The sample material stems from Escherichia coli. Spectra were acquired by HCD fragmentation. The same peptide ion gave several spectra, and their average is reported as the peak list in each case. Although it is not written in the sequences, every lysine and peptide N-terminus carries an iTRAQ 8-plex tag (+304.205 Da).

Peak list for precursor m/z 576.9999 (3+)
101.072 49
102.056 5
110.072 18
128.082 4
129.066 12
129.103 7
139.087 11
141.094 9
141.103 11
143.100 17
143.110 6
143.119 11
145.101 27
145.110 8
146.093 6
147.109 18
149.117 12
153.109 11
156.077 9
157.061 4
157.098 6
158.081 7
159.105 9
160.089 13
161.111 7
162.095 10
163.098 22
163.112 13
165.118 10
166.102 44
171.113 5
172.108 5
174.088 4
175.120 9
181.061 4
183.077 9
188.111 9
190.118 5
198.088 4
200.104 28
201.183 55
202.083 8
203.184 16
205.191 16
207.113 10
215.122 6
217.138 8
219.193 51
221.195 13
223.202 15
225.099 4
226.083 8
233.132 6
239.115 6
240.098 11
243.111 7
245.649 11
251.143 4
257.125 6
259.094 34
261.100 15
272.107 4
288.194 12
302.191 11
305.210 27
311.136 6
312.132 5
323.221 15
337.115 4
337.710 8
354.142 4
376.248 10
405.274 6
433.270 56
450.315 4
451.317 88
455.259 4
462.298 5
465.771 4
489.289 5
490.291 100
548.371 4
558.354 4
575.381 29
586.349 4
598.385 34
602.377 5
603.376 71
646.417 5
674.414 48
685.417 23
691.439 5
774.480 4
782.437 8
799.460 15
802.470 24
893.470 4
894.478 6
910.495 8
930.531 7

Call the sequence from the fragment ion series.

A neutral mass of 1727.978 Da follows from the precursor at m/z 576.9999 with charge 3+.

The y ions, taken from the C-terminus, build up from water plus a proton (19.018):
y1 451.317: +432.299 = K(+304.21)
y2 598.385: +147.068 = F
y3 685.417: +87.032 = S
y4 799.460: +114.043 = N
Gap between the last y ion and the whole peptide (MH+): 929.53 = a gap that this step does not resolve

Here is the b series, read from the N-terminus and starting from a proton (1.007):
b1 433.270: +432.263 = Q with the terminal +304.21
b2 490.291: +57.021 = G
b3 603.376: +113.085 = L/I
b4 674.414: +71.038 = A
b5 802.470: +128.056 = Q
b6 930.531: +128.061 = Q

The matched peptide reads QGIAQQNSFK and has a calculated mass of 1727.978 Da. These steps cannot tell L from I.

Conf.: 99%
Labelled peaks:
m/z 451.317: y1
m/z 598.385: y2
m/z 685.417: y3
m/z 799.460: y4
m/z 433.270: b1
m/z 490.291: b2
m/z 603.376: b3
m/z 674.414: b4
m/z 802.470: b5
m/z 930.531: b6
m/z 782.437: y4-17
m/z 910.495: y5-17
m/z 455.259: y5-18^2+
m/z 586.349: b3-17
m/z 405.274: a1
m/z 462.298: a2
m/z 575.381: a3
m/z 646.417: a4
m/z 774.480: a5
m/z 101.072: immonium Q
m/z 305.210: tag ion